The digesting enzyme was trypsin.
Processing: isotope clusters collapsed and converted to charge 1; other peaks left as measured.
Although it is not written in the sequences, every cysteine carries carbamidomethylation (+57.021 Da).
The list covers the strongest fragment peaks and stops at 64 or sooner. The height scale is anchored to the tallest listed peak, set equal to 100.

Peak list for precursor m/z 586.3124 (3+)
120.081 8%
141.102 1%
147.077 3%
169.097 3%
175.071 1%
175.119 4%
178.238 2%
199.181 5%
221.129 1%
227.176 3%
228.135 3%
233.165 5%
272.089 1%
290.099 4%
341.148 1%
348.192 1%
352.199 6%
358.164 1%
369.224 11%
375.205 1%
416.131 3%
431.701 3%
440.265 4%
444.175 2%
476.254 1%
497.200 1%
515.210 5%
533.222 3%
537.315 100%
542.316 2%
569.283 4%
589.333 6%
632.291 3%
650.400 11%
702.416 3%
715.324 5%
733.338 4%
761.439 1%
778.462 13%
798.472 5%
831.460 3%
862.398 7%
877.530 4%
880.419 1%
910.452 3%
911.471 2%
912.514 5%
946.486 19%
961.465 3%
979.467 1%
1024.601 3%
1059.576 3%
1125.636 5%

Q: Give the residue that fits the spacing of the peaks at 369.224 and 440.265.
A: The two peaks differ by 71.041; this matches alanine (A), residue mass 71.037.

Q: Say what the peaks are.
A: 120.081 -> immonium F, 141.102 -> internal PA-CO, 147.077 -> a2, 169.097 -> internal PA, 175.071 -> b2, 175.119 -> y1, 228.135 -> internal VQ, 272.089 -> b3-H2O, 290.099 -> b3, 348.192 -> internal VTF, 352.199 -> y3-NH3, 369.224 -> y3, 375.205 -> internal FVQ, 440.265 -> y4, 444.175 -> b5-H2O, 476.254 -> internal TFVQ, 515.210 -> b6-H2O, 533.222 -> b6, 537.315 -> y5, 632.291 -> b7, 650.400 -> y6, 715.324 -> b8-H2O, 733.338 -> b8, 761.439 -> y7-NH3, 778.462 -> y7, 862.398 -> b9-H2O, 877.530 -> y8, 880.419 -> b9, 961.465 -> b10-H2O, 979.467 -> b10, 1024.601 -> y9, 1125.636 -> y10

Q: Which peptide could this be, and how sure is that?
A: SSDATAVTFVQLPAPPR (99%)

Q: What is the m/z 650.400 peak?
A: It is y6 at m/z 650.400: the last 6 residues (LPAPPR), charge 1+.

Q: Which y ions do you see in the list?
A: y1, y3, y4, y5, y6, y7, y8, y9 and y10.